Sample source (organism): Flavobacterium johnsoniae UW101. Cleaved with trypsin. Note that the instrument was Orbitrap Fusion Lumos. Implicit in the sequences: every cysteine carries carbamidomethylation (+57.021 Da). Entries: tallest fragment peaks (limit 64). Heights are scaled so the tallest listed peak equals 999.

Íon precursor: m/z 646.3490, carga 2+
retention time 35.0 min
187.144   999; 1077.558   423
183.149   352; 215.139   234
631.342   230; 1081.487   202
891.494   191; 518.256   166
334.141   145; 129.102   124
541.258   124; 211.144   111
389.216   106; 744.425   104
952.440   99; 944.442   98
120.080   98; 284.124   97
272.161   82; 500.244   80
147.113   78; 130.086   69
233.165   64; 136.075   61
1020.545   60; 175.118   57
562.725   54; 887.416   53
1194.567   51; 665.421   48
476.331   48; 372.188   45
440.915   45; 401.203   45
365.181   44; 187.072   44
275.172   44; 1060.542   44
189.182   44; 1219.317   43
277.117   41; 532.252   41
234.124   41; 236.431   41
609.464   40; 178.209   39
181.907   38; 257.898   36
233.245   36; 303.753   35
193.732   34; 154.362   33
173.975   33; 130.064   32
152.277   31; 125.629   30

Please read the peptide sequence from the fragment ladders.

With a charge of 2+, the precursor at m/z 646.3490 amounts to 1290.683 Da as a neutral molecule.

We read the y series from the C-terminus, starting from water plus a proton (19.018):
y1 147.113: +128.095 = K
y2 275.172: +128.059 = Q
y3 389.216: +114.044 = N
y4 518.256: +129.040 = E
y5 631.342: +113.086 = L/I
y6 744.425: +113.083 = L/I
y7 891.494: +147.069 = F
y8 1020.545: +129.051 = E
y9 1077.558: +57.013 = G
From: last y ion; to: whole peptide (MH+); difference: 214.13 = a gap (could be L/I + T, in either order)

The b ions, taken from the N-terminus, build up from a proton (1.007):
b2 215.139: +214.132 = a gap (could be L/I + T, in either order)
b3 272.161: +57.022 = G
b4 401.203: +129.042 = E

The steps fix [214.132 Da]GEFLLENQK, where a mass stands for residues that they leave open. Any L could be I.

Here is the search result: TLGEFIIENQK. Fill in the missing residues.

214.132 Da is TL, whose residues add up to 214.132.
The whole peptide comes to 1290.682 Da, against 1290.683 measured.

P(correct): 99%
Fragment annotation:
120.080,imm(F)
129.102,y1-H2O
130.086,y1-NH3
147.113,y1
187.072,internal GE
187.144,a2
215.139,b2
272.161,b3
275.172,y2
277.117,internal EF
334.141,internal GEF
372.188,y3-NH3
389.216,y3
401.203,b4
500.244,y4-H2O
518.256,y4
631.342,y5
744.425,y6
891.494,y7
1020.545,y8
1077.558,y9